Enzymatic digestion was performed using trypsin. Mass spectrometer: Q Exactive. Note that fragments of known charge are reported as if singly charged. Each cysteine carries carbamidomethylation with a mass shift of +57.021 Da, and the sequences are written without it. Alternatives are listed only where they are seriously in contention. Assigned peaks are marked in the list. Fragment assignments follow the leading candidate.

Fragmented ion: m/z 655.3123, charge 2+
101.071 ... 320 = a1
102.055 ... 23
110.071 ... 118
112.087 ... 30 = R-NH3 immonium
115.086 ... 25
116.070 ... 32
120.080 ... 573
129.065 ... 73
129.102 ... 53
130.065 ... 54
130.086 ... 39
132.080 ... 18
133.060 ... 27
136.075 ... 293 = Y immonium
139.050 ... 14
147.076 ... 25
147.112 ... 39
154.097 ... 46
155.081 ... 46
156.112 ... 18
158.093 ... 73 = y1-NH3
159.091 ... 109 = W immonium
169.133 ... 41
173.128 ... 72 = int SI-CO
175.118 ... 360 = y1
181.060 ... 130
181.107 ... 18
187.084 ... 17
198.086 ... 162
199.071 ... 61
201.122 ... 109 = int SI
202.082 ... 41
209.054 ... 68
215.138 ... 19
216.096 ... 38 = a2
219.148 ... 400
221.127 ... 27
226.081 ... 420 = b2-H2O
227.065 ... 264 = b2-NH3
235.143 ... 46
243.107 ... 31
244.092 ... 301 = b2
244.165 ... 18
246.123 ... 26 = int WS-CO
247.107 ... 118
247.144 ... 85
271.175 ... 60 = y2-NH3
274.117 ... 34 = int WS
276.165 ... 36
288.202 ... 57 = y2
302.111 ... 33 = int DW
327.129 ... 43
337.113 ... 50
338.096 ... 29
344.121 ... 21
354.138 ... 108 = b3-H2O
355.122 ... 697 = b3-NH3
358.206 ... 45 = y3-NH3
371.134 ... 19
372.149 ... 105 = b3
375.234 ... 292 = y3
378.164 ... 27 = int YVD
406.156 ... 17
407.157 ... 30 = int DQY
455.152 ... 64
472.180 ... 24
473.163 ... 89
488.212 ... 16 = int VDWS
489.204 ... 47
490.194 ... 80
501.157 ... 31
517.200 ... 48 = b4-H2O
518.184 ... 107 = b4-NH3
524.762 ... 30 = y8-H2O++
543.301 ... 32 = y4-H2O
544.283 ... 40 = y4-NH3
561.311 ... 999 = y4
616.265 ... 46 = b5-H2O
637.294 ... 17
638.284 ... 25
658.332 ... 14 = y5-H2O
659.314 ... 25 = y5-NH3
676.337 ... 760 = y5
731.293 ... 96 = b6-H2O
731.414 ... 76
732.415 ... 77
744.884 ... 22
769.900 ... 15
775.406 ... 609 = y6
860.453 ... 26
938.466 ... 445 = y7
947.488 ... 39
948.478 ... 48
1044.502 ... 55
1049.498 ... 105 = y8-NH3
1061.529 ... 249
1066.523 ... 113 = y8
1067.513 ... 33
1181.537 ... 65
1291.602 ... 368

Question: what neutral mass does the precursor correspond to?
Neutral mass: 1308.610 Da; formula: (m/z − 1.00728) × 2.

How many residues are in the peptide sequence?
10 residues in total.

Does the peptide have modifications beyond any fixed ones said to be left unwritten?
Modifications to report: none.

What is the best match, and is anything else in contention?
{"QDQYVDWSIR": "confident, 99%"}

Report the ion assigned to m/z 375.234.
The ion at m/z 375.234 is y3, corresponding to the last 3 residues (SIR), charge 1+.

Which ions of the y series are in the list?
y1, y2, y3, y4, y5, y6, y7 and y8.